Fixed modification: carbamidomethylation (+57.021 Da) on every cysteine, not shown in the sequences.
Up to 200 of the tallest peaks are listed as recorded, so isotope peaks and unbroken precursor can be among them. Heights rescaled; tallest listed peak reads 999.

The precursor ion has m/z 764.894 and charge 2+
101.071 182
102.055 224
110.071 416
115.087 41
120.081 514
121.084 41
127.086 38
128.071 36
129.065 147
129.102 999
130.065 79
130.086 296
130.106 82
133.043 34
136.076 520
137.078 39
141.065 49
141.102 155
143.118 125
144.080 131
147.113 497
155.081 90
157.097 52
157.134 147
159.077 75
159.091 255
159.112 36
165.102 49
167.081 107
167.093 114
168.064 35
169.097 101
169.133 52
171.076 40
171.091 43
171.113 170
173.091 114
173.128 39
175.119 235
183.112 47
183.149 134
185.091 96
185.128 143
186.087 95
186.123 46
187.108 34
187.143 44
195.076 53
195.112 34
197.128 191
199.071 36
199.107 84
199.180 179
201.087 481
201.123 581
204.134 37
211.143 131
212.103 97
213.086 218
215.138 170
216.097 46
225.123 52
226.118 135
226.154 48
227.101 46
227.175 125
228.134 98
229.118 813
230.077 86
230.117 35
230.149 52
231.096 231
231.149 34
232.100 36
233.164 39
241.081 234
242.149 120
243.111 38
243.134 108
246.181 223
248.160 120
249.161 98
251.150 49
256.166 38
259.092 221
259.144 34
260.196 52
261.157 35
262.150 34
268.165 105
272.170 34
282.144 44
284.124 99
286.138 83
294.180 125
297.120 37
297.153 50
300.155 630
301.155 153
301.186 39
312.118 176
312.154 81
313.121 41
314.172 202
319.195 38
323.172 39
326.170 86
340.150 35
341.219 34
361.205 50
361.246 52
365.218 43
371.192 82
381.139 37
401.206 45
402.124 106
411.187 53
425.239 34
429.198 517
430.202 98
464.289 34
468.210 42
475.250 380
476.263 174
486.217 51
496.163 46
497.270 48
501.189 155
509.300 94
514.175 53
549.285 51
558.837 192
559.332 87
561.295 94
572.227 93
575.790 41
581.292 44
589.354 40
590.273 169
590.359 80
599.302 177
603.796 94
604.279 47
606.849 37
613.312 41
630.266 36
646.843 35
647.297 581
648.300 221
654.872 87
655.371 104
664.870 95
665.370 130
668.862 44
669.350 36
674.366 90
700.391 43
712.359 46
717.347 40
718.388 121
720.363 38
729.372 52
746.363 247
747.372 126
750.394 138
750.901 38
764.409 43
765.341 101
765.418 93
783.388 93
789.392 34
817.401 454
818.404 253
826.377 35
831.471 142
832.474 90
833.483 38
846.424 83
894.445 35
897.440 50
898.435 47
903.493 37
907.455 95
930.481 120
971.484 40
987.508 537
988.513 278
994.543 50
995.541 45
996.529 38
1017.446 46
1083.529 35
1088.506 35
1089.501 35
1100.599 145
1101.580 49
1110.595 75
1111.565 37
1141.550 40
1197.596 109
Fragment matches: 147.113 y1+, 246.181 y2+, 361.205 y3+, 475.250 y4+, 590.273 y5+, 647.297 y6+, 746.363 y7+, 817.401 y8+, 930.481 y9+, 987.508 y10+, 1100.599 y11+, 229.118 b2+, 300.155 b3+, 429.198 b4+, 599.302 b6+, 129.102 y1-H2O+, 130.086 y1-NH3+, 630.266 y6-NH3+, 282.144 b3-H2O+, 411.187 b4-H2O+, 581.292 b6-H2O+, 201.123 a2+, 228.134 internal AVG, 242.149 internal GIA, 314.172 internal LAE, 341.219 internal GIAV, 371.192 internal AEIG, 402.124 internal GN[Deamidated]ND, 102.055 immonium E, 130.106 y1-H2O+ 13C, 301.155 b3+ 13C, 430.202 b4+ 13C, 648.300 y6+ 13C, 747.372 y7+ 13C, 818.404 y8+ 13C, 988.513 y10+ 13C
Interpretation: DLAEIGIAVGN[Deamidated]NDVK (0.95)
PTMs: deamidation on N11
Molecular formula: C65H109N17O25
Matched intensity: 40%
Cleavages seen: 13 of 14
Source protein: Kinesin-1 heavy chain (KIF5B, P33176)
Protein positions: 561-575
Taxon: Homo sapiens
Measured neutral mass: 1527.773 Da
Stretches of unproven order: D1-L2

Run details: Material from Homo sapiens was analysed. Sample details: run type: fraction series; strain: MHCC97H; material: cells; health: hepatocellular carcinoma; method: Q Exactive, data-dependent LC-MS/MS. How were the ions fragmented? By HCD.